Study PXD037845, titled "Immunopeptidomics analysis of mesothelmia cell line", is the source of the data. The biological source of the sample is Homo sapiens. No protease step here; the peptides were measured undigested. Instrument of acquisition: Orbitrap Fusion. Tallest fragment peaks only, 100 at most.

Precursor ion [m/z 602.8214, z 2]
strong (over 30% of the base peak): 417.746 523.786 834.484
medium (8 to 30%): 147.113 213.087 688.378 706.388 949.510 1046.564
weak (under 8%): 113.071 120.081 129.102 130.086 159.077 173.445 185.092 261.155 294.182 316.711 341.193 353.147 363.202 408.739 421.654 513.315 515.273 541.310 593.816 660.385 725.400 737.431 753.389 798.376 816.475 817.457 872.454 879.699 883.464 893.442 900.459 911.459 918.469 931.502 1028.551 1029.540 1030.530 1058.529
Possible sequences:
- GTPDPSRSIFK (99%)
Modified residues: none; Monoisotopic mass: 1203.6248 Da; Error: +2.9 ppm; Share of listed intensity explained: 86%; Bonds covered: 7 of 10; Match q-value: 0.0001
Explained peaks: 834.484 y7; 523.786 y9++; 417.746 y7++; 1046.564 y9; 949.510 y8; 213.087 int. PD; 688.378 int. PSRSIF; 147.113 y1; 294.182 y2; 129.102 y1-H2O; 185.092 int. PS; 817.457 y7-NH3; 816.475 y7-H2O; 593.816 p-H2O++; 541.310 int. PSRSI; 130.086 y1-NH3; 883.464 a9; 911.459 b9; 159.077 b2; 120.081 imm. F; 1058.529 b10; 737.431 y6; 798.376 b8; 931.502 y8-H2O; 353.147 b4-H2O; 1030.530 a10; 893.442 b9-H2O; 341.193 int. PSR; 408.739 y7-H2O++; 515.273 y9-NH3++; 1029.540 y9-NH3; 1028.551 y9-H2O